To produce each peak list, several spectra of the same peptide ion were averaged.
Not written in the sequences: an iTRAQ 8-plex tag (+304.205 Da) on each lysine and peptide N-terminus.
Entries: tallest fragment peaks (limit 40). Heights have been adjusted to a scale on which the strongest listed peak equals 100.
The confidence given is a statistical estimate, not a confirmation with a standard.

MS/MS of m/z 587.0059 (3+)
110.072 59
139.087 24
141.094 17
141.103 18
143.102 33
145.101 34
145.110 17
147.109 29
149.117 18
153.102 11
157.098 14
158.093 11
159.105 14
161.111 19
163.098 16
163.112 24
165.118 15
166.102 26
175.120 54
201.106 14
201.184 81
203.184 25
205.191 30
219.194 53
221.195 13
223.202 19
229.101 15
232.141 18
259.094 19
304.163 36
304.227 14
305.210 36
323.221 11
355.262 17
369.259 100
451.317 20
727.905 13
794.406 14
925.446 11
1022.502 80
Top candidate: KPMFTLEER, 0.99
PTMs: only the fixed ones
Monoisotopic mass: 1757.9960 Da
Intensity explained: 31%
Cleavages seen: 5 of 8
Protein: Phosphopantetheine adenylyltransferase (coaD, P0A6I6)
Taxon: Escherichia coli
Fragment annotation:
110.072 59 none
139.087 24 none
141.094 17 none
141.103 18 none
143.102 33 none
145.101 34 none
145.110 17 none
147.109 29 none
149.117 18 none
153.102 11 none
157.098 14 none
158.093 11 y1-17
159.105 14 none
161.111 19 none
163.098 16 none
163.112 24 none
165.118 15 none
166.102 26 none
175.120 54 y1
201.106 14 none
201.184 81 none
203.184 25 none
205.191 30 none
219.194 53 none
221.195 13 none
223.202 19 none
229.101 15 none
232.141 18 none
259.094 19 none
304.163 36 y2
304.227 14 none
305.210 36 intact tag
323.221 11 none
355.262 17 none
369.259 100 b1^2
451.317 20 none
727.905 13 none
794.406 14 y6
925.446 11 y7
1022.502 80 y8

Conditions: Sample organism: Escherichia coli. The fragments were produced by HCD.